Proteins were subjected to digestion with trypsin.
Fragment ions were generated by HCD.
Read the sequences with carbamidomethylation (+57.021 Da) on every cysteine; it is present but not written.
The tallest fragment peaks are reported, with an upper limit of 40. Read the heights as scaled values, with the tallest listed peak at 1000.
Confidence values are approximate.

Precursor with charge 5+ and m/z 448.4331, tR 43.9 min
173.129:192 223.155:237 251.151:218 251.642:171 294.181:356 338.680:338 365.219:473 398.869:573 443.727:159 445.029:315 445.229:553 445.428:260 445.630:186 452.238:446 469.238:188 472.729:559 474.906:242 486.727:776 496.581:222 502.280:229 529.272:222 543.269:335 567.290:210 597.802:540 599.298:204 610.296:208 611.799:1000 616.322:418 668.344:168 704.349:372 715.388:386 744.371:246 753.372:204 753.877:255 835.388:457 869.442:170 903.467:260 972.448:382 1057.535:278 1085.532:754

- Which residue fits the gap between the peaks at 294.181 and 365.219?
  The observed gap, 71.038, agrees with the residue mass of alanine (A), 71.037.

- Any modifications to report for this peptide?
  Yes, the peptide bears cyclisation to pyroglutamate on the N-terminus.

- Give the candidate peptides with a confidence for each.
  [-17.0265]-QGLERHMHIHISTVNHAFK
How sure: confident, 99%
Not ruled out: none

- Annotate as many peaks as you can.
  294.18,y_2
365.22,y_3
502.28,y_4
251.64,y_4 2+
616.32,y_5
715.39,y_6
903.47,y_8
452.24,y_8 2+
567.29,b_5
704.35,b_6
835.39,b_7
972.45,b_8
486.73,b_8 2+
1085.53,b_9
543.27,b_9 2+
611.80,b_10 2+
668.34,b_11 2+
474.91,b_12 3+
599.30,y_5-NH3
443.73,y_8-NH3 2+
753.37,b_13-H2O 2+
1057.54,a_9
445.03,prec-NH3 5+
223.16,int(HI-CO)
251.15,int(HI)
445.23,prec-NH3 5+ 13C
445.43,prec-NH3 5+ 13C2
445.63,prec-NH3 5+ 13C3
753.88,b_13-H2O 2+ 13C